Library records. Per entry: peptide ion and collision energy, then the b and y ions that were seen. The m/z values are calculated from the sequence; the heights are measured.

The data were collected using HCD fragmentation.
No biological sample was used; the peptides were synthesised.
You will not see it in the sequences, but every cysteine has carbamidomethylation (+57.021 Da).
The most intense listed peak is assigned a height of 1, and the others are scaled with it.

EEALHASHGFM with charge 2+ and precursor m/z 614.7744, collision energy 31
{150.058, 1.00} (y1)
{259.092, 0.23} (b2)
{297.127, 0.12} (y2)
{330.130, 0.41} (b3)
{393.671, 0.19} (y7++)
{438.204, 0.11} (b8++)
{450.213, 0.07} (y8++)
{466.715, 0.66} (b9++)
{485.732, 0.14} (y9++)
{491.207, 0.13} (y4)
{540.249, 0.28} (b10++)
{550.253, 0.13} (y10++)
{578.239, 0.16} (y5)
{580.273, 0.13} (b5)
{649.276, 0.30} (y6)
{651.310, 0.09} (b6)
{738.342, 0.07} (b7)
{786.335, 0.46} (y7)
{875.401, 0.10} (b8)
{899.419, 0.14} (y8)
{932.422, 0.15} (b9)
{970.456, 0.16} (y9)

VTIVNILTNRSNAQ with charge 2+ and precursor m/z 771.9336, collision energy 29
{147.076, 1.00} (y1)
{201.123, 0.20} (b2)
{218.114, 0.12} (y2)
{314.207, 0.23} (b3)
{413.276, 0.08} (b4)
{527.319, 0.10} (b5)
{575.290, 0.05} (y5)
{640.403, 0.11} (b6)
{689.333, 0.17} (y6)
{698.899, 0.22} (b13++)
{790.380, 0.41} (y7)
{903.464, 0.81} (y8)
{1016.548, 0.27} (y9)
{1124.679, 0.05} (b10)
{1130.591, 0.70} (y10)
{1229.660, 0.30} (y11)
{1325.754, 0.10} (b12)
{1342.744, 0.09} (y12)

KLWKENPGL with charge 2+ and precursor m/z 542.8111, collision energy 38
{132.102, 0.09} (y1)
{189.123, 0.04} (y2)
{242.186, 0.10} (b2)
{286.176, 1.00} (y3)
{400.219, 0.12} (y4)
{428.266, 0.16} (b3)
{477.264, 0.06} (b8++)
{556.361, 0.04} (b4)
{657.357, 0.24} (y6)
{685.403, 0.06} (b5)
{799.446, 0.15} (b6)
{843.436, 0.37} (y7)
{953.520, 0.04} (b8)
{956.520, 0.13} (y8)